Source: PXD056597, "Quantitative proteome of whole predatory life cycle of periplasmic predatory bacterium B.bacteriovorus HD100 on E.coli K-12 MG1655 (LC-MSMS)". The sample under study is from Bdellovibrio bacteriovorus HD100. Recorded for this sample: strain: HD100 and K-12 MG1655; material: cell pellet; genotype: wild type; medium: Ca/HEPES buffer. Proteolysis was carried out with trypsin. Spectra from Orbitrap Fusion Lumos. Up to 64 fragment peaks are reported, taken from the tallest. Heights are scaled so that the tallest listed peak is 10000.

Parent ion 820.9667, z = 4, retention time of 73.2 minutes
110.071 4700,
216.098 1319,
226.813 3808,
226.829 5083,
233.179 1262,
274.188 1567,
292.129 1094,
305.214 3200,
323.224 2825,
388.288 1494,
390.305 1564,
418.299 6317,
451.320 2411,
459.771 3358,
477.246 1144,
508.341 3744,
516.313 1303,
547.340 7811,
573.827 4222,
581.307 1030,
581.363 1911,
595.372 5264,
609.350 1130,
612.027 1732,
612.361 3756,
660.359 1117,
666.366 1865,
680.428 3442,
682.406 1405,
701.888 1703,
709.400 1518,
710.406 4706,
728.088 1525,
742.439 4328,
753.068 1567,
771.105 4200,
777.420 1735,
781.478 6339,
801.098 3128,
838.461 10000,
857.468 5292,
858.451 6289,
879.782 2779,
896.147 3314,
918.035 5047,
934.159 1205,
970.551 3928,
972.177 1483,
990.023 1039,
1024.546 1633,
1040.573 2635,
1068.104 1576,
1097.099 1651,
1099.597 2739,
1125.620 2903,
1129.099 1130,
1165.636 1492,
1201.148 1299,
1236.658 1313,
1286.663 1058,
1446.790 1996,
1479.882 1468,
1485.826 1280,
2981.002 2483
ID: [+304.2071]-IYVTHLDANAK[+304.2071]PLHEIDFSGK[+304.2071] (0.99)
Chemical formula: C132[13C]21H241N31[15N]6O41
Mass error: -1.8 ppm
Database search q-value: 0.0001
Precursor neutral mass: 3279.838 Da
Order not shown by the fragments: P12-L13
Fragment annotation: 110.071 immonium H; 292.129 internal FSG; 305.214 whole tag; 390.305 a1; 418.299 b1; 451.320 y1; 459.771 b5++; 477.246 internal PLHE; 508.341 y2; 516.313 b6++; 573.827 b7++; 581.363 b2; 595.372 y3; 609.350 b8++; 612.361 b11+++; 666.366 b9++; 680.428 b3; 682.406 b13+++; 701.888 b10++; 728.088 b14+++; 742.439 y4; 771.105 b15+++; 781.478 b4; 857.468 y5; 918.035 b11++; 970.551 y6; 1068.104 y14++; 1099.597 y7; 1125.620 y15++; 1236.658 y8; 1446.790 y10